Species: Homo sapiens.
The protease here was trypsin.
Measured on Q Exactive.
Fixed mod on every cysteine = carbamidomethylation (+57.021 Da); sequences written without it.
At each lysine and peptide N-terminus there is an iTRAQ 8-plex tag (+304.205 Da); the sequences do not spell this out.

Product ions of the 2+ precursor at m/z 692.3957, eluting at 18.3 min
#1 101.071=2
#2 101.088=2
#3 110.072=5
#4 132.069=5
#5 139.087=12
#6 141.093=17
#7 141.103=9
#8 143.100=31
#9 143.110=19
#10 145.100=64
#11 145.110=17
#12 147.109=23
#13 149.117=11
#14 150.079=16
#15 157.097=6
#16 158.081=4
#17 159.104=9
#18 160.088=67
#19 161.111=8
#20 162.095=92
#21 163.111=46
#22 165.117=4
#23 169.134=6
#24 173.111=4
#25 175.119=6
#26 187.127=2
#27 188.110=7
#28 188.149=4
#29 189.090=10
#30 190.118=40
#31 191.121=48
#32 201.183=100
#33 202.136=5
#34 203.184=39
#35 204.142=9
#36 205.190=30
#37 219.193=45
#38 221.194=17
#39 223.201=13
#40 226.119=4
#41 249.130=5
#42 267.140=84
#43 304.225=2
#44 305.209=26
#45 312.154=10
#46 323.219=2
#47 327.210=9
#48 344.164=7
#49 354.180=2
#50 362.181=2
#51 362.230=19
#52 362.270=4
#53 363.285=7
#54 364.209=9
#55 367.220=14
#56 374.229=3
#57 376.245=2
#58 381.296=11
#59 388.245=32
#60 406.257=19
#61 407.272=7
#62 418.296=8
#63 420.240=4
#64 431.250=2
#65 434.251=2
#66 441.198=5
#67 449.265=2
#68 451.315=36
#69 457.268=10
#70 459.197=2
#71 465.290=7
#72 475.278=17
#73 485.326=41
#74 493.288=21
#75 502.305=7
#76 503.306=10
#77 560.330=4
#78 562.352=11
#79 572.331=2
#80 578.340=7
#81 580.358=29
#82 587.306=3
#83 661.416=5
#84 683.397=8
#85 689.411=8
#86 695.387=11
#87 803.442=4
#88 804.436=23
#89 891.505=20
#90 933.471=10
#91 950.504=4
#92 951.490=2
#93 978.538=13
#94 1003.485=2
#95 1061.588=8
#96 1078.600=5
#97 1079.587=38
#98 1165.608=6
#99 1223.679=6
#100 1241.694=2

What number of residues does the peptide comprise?
Residue count: 7.

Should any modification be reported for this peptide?
No modifications to list.

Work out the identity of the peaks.
451.32 y1, 580.36 y2, 695.39 y3, 891.51 y5, 978.54 y6, 406.26 b1, 493.29 b2, 689.41 b4, 804.44 b5, 933.47 b6, 475.28 b2-18, 572.33 b3-18, 465.29 a2, 562.35 a3, 661.42 a4, 683.40 prec-18^2, 305.21 tag ion

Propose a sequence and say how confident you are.
TSPVDEK (confidence 98%)

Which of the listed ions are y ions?
y1, y2, y3, y5 and y6.

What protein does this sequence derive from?
Angiotensinogen (AGT, P01019), residues 67 to 73.

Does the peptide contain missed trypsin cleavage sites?
It has none.

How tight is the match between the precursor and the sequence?
We calculate m/z 692.4006, so the error is -7.1 ppm.